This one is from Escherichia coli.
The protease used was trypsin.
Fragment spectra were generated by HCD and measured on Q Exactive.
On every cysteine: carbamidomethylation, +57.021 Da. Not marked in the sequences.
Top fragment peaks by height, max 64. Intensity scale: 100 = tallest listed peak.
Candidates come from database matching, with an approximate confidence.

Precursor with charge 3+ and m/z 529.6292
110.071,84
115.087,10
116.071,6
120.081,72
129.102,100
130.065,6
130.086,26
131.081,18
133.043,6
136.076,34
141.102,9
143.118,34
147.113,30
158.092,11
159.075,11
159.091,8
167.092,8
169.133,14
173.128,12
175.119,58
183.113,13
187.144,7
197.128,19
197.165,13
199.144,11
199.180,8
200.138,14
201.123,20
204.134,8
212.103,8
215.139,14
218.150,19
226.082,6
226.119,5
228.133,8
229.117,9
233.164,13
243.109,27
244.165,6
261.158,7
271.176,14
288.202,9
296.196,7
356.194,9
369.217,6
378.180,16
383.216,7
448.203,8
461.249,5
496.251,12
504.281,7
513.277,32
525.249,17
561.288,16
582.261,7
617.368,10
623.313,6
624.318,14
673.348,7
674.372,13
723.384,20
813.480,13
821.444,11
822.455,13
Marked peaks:
- y1, 147.113
- y2, 218.150
- y3, 378.180
- y4, 525.249
- y5, 624.318
- y6, 723.384
- y7, 822.455
- y12++, 673.348
- b7++, 383.216
- y1-H2O, 129.102
- y1-NH3, 130.086
- y2-H2O, 200.138
- y2-NH3, 201.123
- b3-H2O++, 169.133
- immonium H, 110.071
- immonium F, 120.081
- immonium C(cam), 133.043
Ranked matches:
1) KILDASHVVVFCAK | 0.99
Modifications: only the fixed ones | Elemental formula: C72H119N19O19S | Error: +0.5 ppm | Share of listed intensity explained: 45% | Cleavages seen: 8 of 13 | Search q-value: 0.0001 | From protein: Oxygen-insensitive NAD(P)H nitroreductase (nfnB, A0A9Q6ZSX0) | Location: 74-87 | Observed mass: 1585.866 Da | Residues whose order the peaks leave open: K1-I2, L3-H7